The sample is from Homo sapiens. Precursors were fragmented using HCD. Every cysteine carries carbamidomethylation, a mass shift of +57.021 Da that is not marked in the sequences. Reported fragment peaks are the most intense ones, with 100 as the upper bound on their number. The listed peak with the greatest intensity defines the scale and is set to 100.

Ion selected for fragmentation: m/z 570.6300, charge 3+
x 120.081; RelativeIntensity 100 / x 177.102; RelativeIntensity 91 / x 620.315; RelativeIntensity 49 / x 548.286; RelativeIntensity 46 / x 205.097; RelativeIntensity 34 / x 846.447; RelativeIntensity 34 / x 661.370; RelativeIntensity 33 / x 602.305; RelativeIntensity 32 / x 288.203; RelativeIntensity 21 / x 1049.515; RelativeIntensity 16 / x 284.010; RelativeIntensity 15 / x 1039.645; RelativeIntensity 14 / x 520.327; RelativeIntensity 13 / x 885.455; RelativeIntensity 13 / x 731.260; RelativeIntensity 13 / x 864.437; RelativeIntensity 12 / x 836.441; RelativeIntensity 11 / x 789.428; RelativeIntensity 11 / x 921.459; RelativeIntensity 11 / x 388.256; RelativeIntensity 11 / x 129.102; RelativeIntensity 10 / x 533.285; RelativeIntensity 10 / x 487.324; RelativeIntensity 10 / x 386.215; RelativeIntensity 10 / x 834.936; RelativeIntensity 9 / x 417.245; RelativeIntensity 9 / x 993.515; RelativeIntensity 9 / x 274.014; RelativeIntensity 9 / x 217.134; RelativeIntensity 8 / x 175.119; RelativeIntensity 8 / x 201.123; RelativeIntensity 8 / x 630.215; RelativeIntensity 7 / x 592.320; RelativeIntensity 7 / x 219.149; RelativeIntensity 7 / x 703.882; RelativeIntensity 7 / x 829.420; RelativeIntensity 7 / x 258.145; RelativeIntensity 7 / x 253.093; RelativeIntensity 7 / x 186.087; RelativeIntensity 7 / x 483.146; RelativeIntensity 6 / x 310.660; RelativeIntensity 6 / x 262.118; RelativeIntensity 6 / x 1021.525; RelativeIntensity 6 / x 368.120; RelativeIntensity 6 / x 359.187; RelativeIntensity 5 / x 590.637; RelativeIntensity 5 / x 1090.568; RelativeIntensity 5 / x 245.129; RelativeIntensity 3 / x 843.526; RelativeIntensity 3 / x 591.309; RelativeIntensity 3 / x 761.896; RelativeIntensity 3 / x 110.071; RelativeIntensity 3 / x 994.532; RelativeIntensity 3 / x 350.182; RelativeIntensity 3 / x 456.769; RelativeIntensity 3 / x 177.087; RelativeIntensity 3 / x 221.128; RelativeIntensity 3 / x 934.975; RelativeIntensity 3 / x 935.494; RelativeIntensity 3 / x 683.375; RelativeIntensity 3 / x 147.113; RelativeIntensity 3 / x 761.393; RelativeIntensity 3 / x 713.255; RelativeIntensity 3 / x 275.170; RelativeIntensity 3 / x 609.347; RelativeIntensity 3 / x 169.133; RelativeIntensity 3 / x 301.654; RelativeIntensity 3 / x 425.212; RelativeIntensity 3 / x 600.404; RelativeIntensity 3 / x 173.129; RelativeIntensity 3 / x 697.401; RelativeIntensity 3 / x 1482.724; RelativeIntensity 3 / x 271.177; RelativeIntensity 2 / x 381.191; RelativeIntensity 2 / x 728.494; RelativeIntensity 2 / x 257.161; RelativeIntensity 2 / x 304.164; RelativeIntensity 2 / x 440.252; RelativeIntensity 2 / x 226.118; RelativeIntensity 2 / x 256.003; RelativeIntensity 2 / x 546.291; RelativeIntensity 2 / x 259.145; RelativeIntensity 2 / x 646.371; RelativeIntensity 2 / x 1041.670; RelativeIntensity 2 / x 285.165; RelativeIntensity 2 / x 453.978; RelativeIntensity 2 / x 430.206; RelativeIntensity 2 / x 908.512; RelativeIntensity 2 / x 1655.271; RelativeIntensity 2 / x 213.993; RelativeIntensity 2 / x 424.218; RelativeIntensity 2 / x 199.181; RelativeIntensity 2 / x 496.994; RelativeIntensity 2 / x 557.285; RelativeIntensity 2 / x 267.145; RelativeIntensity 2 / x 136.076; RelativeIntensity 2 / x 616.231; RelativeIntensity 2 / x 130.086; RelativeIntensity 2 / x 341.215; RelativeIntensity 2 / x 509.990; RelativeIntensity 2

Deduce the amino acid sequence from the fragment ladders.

A precursor at m/z 570.6300 with charge 3+ means a neutral mass of 1708.868 Da.

From a start of water plus a proton (19.018), the y ions read from the C-terminal end:
y1 175.119: +156.101 = R
y2 288.203: +113.084 = L/I
y3 417.245: +129.042 = E
y4 548.286: +131.041 = M
y5 661.370: +113.084 = L/I
y6 789.428: +128.058 = Q
y7 846.447: +57.019 = G
y8 993.515: +147.068 = F
y9 1090.568: +97.053 = P
Delta (MH+ - last y): 619.31 = unidentified residues

b series read N-terminus first; origin at a proton (1.007):
b2 285.165: +284.158 = possibly Q + R (order not shown)
b3 386.215: +101.050 = T
b4 533.285: +147.070 = F
b5 620.315: +87.030 = S
b7 864.437: +244.122 = possibly F + P, or L/I + M (order not shown)
b8 921.459: +57.022 = G
b9 1049.515: +128.056 = Q

Reading, N- to C-terminus: <gap 284.158>TFSPFGQLMELR (unresolved stretches are given as masses). I and L are not distinguished.

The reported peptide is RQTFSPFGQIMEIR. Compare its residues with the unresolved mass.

RQ weighs 284.160, for the gap of 284.158.
Calculated mass 1708.872 Da; observed 1708.868 Da.

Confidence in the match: confident
Peak labels:
m/z 120.08: imm F
m/z 175.12: y1
m/z 177.10: internal-FG-CO
m/z 186.09: internal-GQ
m/z 205.10: internal-FG
m/z 217.13: internal-PF-CO
m/z 245.13: internal-PF
m/z 267.15: b4²⁺
m/z 271.18: y2-NH3
m/z 285.17: b2
m/z 288.20: y2
m/z 301.65: b5-H2O²⁺
m/z 310.66: b5²⁺
m/z 350.18: b6-H2O²⁺
m/z 359.19: b6²⁺
m/z 386.22: b3
m/z 417.25: y3
m/z 430.21: internal-PFGQ
m/z 533.29: b4
m/z 548.29: y4
m/z 592.32: a5
m/z 602.31: b5-H2O
m/z 620.32: b5
m/z 661.37: y5
m/z 789.43: y6
m/z 829.42: y7-NH3
m/z 836.44: a7
m/z 846.45: y7
m/z 864.44: b7
m/z 921.46: b8
m/z 993.52: y8
m/z 1021.53: a9
m/z 1049.52: b9
m/z 1090.57: y9